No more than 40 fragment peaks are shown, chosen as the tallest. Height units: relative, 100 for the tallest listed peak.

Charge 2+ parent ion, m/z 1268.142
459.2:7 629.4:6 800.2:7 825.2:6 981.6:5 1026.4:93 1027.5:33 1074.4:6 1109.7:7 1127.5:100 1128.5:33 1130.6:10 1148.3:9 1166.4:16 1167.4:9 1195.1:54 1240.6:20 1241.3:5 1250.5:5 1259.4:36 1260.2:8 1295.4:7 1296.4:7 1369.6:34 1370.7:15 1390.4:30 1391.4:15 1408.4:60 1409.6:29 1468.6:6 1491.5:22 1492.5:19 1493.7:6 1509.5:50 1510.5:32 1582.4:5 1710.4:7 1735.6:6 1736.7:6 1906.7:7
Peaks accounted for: 459.2: y4 | 629.4: y6 | 800.2: y8 | 1026.4: y10 | 1127.5: y11 | 1240.6: y12 | 1369.6: y13 | 1468.6: y14 | 1074.4: y20++ | 1130.6: y21++ | 825.2: b8 | 1166.4: b11 | 1295.4: b12 | 1408.4: b13 | 1509.5: b14 | 1735.6: b16 | 1906.7: b18 | 1491.5: b14-H2O | 1259.4: p-H2O++ | 1027.5: y10 iso1 | 1128.5: y11 iso1 | 1167.4: b11 iso1 | 1296.4: b12 iso1 | 1370.7: y13 iso1 | 1409.6: b13 iso1 | 1492.5: b14-H2O iso1 | 1510.5: b14 iso1 | 1736.7: b16 iso1
Candidate peptides:
  GFALASYDQNVEITPEGNAVVNVK	99%
PTMs: none
Chemical formula: C112H175N29O38
Theoretical neutral mass: 2534.2653 Da
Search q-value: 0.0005
From protein: Listeria/Bacterioides repeat-containing protein (SAMN02745229_03511, A0A1M6DFM6)

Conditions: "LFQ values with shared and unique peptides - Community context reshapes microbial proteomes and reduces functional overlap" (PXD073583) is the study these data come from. Cell pellets sonicated, proteins separated by SDS-PAGE with in-gel digestion, or S-Trap plus basic pH reversed-phase fractionation for pairwise pellets; supernatants enriched with StrataClean beads then gel. C18 nanoLC, CID data-dependent MS/MS on LTQ Orbitrap, Velos Pro or Elite. Sample details: medium: YCFA medium. Proteins were proteolysed with trypsin. The spectra were recorded with CID fragmentation. Fragment masses are of low resolution, good to about 0.5 m/z.